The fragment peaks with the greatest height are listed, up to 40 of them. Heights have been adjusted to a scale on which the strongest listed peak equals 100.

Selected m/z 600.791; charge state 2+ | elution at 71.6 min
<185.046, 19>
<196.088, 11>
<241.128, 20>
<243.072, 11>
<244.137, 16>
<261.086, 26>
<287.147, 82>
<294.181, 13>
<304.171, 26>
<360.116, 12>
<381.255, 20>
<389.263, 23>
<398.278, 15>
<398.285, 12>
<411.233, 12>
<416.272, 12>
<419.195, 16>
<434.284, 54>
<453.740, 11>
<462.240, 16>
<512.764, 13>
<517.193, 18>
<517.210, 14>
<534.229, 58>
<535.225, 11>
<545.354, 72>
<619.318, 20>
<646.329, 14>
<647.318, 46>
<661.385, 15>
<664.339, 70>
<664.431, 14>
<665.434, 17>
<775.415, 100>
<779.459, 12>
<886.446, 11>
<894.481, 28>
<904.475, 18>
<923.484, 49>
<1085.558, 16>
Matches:
- DDFRIKFEM - 0.98
Elemental formula: C54H81N13O16S; Matched intensity: 38%; Bonds covered: 4 of 8; Precursor neutral mass: 1199.567 Da; Order not fixed by the main ion series: D2-R4, F7-M9
Interpreted peaks: 261.086 = y2-H2O; 360.116 = b3-H2O; 398.285 = internal RIK; 517.210 = b4-NH3; 534.229 = b4; 545.354 = internal FRIK; 619.318 = a5; 647.318 = b5; 775.415 = b6; 904.475 = b7-H2O; 1085.558 = y8

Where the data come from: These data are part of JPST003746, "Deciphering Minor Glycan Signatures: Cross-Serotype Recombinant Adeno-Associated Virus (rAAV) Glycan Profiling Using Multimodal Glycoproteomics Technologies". Sample details: organism: adeno-associated virus (recombinant vector); material: purified recombinant AAV vector preparation. The peptides come from proteins digested with Asp-N. These spectra were measured on timsTOF fleX MALDI-2.